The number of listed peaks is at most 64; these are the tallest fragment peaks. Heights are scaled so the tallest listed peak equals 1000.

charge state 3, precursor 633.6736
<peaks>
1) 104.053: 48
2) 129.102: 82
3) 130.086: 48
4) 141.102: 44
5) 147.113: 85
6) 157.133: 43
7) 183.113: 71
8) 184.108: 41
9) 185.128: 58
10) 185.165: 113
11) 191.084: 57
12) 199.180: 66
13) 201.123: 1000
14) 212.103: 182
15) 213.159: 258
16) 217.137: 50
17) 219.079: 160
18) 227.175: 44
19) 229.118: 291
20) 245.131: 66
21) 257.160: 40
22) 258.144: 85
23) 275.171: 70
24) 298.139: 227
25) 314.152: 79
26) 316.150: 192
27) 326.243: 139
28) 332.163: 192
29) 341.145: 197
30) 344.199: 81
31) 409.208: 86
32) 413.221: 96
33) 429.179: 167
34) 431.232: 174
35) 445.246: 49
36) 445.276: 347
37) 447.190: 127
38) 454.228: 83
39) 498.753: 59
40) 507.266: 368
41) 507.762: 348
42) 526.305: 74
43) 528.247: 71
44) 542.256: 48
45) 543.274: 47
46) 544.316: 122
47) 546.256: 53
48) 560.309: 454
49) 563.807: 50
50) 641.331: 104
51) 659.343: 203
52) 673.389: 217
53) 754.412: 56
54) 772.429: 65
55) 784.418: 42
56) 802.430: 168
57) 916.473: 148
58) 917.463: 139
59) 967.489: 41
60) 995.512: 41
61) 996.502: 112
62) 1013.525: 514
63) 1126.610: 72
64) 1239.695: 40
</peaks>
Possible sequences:
- DLSMIVLLPNEIDGLQK at M+1 (confidence 90%)
Modifications: none; Formula: C84H144N20O27S; Calculated mass: 1897.0231 Da; Matched intensity: 85%; Neutral mass: 1897.999 Da (M+1 peak)
What each peak is:
mz,ion
104.053,Imm-M
129.102,y1-H2O
130.086,y1-NH3
147.113,y1
184.108,PN-CO internal
185.165,IV-CO internal
191.084,SM-CO internal
199.180,LL-CO internal
201.123,a2
212.103,PN internal
213.159,IV internal
217.137,MI-CO internal
219.079,SM internal
227.175,LL internal
229.118,b2
245.131,MI internal
257.160,y2-H2O
258.144,y2-NH3
275.171,y2
298.139,b3-H2O
314.152,LSM-H2O internal
316.150,b3
326.243,IVL internal
332.163,LSM internal
341.145,PNE internal
344.199,MIV internal
429.179,b4-H2O
431.232,SMIV internal
445.246,LSMI internal
445.276,y4
447.190,b4
454.228,LPNE internal
498.753,y9-NH3++
507.266,y9++
543.274,y5-NH3
560.309,y5
563.807,y10++
641.331,b6-H2O
659.343,b6
673.389,y6
754.412,b7-H2O
772.429,b7
784.418,y7-H2O
802.430,y7
916.473,y8
995.512,y9-H2O
996.502,y9-NH3
1013.525,y9
1126.610,y10
1239.695,y11

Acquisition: Sampled organism(s): Homo sapiens. The sample: material: saliva; clinical group: healthy; fraction: 6. Proteolysis: trypsin. Fragmentation by HCD.